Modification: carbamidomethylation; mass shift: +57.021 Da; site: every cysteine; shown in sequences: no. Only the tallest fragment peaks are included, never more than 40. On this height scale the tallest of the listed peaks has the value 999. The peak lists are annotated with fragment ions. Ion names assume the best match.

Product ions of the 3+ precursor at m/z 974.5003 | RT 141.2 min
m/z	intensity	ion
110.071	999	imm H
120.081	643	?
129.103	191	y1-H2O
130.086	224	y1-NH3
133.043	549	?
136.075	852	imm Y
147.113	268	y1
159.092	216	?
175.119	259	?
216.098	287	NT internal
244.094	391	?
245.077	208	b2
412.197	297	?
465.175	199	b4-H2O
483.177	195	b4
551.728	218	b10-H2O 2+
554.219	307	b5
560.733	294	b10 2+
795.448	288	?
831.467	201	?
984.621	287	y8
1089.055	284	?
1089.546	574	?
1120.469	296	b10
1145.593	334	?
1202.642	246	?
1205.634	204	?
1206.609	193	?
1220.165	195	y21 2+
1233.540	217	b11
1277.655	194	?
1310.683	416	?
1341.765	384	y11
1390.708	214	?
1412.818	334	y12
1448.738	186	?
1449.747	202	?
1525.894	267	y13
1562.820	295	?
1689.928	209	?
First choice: N(+0.98)ETHATYSNTLYLADEIIIRDLNIK
Match confidence: probable
Next best: none found
Calculated monoisotopic mass: 2920.4818 Da; Precursor mass error: -0.9 ppm; Matched intensity: 49%; Backbone bonds with an ion: 10 of 24; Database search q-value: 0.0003; From protein: Uromodulin (UMOD, P07911); Protein positions: 396-420; Measured neutral mass: 2920.479 Da; Order taken from the database: N1-E2, T3-H4, T6-T10, D15-I17, I18-I24

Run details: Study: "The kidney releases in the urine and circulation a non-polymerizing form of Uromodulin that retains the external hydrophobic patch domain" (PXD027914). This one is from Homo sapiens. Conditions of this sample: material: urine; method: Orbitrap Exploris 480, FAIMS 3 compensation voltages, 180 min gradient. The protease here was trypsin. Fragmentation by HCD.